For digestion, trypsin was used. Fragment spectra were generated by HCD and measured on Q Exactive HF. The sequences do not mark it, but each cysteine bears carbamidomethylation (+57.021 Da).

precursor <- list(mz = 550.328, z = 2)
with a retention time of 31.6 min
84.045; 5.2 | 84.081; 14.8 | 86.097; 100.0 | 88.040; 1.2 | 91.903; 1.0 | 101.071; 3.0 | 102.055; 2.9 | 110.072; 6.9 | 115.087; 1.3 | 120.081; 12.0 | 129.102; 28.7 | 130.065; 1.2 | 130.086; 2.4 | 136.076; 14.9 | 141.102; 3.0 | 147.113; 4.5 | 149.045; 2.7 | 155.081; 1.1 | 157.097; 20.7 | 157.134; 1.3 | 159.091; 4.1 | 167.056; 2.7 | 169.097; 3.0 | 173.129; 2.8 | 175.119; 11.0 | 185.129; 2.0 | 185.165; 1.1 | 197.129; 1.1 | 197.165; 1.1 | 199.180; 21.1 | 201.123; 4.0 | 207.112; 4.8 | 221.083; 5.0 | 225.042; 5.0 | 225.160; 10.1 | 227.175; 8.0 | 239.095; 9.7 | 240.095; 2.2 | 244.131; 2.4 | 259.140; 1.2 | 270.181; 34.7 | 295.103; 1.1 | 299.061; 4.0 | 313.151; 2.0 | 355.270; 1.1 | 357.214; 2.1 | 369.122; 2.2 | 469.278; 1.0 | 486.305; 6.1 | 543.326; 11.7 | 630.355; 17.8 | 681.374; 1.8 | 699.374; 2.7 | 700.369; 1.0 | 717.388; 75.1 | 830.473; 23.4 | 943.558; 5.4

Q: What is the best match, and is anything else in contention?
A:
* GVLISSGPLTR | very high

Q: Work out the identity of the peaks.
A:
y1: 175.119
y4: 486.305
y5: 543.326
y6: 630.355
y7: 717.388
y8: 830.473
y9: 943.558
b2: 157.097
b3: 270.181
y2-NH3: 259.140
y4-NH3: 469.278
y7-H2O: 699.374
y7-NH3: 700.369
a2: 129.102
int(GP): 155.081
int(IS-CO): 173.129
int(LI-CO): 199.180
int(IS): 201.123
int(LI): 227.175
Imm-L/I: 86.097

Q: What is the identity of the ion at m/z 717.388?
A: What appears at m/z 717.388 is y7, namely the last 7 residues (SSGPLTR), charge 1+.